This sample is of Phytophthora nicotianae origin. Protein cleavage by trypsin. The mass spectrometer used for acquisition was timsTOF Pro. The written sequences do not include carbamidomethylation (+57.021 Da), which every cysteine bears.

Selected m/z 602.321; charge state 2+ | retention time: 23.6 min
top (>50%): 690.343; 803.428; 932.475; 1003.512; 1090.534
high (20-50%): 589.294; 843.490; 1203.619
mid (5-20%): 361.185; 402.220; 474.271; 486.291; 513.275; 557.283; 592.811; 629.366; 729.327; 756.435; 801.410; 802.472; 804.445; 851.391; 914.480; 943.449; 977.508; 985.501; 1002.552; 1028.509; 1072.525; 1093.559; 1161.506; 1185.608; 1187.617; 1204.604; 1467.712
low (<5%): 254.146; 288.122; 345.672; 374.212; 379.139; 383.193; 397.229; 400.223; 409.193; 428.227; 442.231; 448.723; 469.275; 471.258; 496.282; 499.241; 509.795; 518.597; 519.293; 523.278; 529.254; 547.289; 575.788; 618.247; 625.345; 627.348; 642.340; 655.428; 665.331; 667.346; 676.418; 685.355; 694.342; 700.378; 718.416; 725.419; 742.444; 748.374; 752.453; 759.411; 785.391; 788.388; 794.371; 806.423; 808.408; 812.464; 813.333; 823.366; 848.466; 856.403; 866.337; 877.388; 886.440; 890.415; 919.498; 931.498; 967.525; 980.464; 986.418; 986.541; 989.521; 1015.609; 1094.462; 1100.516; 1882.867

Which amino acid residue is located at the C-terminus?
That is arginine (R).

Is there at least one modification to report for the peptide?
None to report.

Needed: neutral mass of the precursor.
First m/z − 1.00728, then × 2: 1202.627 Da.

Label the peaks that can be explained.
b3-H2O (254.146) | internal SAE (288.122) | y6++ (345.672) | y3 (361.185) | b4-H2O (383.193) | y7++ (402.220) | y4 (474.271) | b5-H2O (496.282) | y5 (589.294) | y6 (690.343) | y7 (803.428) | y8 (932.475) | y9-H2O (985.501) | y9 (1003.512) | y10-H2O (1072.525) | y10 (1090.534) | prec (1203.619)

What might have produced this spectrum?
LSAEITDLGER (very strong)

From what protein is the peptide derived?
Uncharacterized protein (L914_11856, W2N438), residues 114 to 124; the same sequence is also encoded elsewhere (other genes: 2).

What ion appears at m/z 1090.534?
What appears at m/z 1090.534 is y10, namely the last 10 residues (SAEITDLGER), charge 1+.